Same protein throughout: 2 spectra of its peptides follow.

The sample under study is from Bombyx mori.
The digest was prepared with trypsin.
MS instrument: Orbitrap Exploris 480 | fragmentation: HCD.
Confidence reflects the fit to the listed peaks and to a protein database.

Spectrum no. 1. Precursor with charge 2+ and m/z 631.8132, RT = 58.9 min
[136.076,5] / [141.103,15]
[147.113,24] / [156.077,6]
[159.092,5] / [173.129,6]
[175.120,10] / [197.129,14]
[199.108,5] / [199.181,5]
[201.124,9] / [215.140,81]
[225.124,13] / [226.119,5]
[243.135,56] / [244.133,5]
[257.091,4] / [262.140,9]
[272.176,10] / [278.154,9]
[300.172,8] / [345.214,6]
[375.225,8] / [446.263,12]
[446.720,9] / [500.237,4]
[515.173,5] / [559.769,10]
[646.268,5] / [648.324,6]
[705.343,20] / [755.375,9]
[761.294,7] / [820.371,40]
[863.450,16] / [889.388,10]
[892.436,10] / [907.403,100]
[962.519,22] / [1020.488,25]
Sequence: ELISN(+0.98)GSDALDK
Match confidence: near certain, 99%
Interpreted peaks: y1 = 147.113, y2 = 262.140, y3 = 375.225, y4 = 446.263, y6 = 648.324, y7 = 705.343, y8 = 820.371, y9 = 907.403, y10 = 1020.488, b2 = 243.135, y2-H2O = 244.133, y9-H2O = 889.388, b2-H2O = 225.124, a2 = 215.140, int. IS-CO = 173.129, int. IS = 201.124

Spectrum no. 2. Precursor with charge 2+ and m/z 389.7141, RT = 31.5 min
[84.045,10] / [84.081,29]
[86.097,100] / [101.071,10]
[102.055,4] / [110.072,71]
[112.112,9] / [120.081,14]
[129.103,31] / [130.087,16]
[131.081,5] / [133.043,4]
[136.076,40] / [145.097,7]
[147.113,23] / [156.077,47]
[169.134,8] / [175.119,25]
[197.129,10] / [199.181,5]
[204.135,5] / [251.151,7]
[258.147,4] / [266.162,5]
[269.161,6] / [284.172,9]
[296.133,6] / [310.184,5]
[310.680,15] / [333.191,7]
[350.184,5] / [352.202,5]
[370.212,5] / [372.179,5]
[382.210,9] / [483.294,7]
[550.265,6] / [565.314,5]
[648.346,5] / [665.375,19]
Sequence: GTHLTLH
Match confidence: near certain, 98%
Interpreted peaks: y1 = 156.077, y2 = 269.161, y3 = 370.212, y4 = 483.294, y5++ = 310.680, b3 = 296.133, y2-H2O = 251.151, y3-H2O = 352.202, a2 = 131.081, L/I immonium = 86.097, H immonium = 110.072

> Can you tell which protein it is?
Endoplasmin-like protein (101743498, H9U396).

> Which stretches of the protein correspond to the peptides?
ELISNGSDALDK (110-121), GTHLTLH (252-258).

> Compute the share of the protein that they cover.
2% of the sequence (19 out of 810 residues).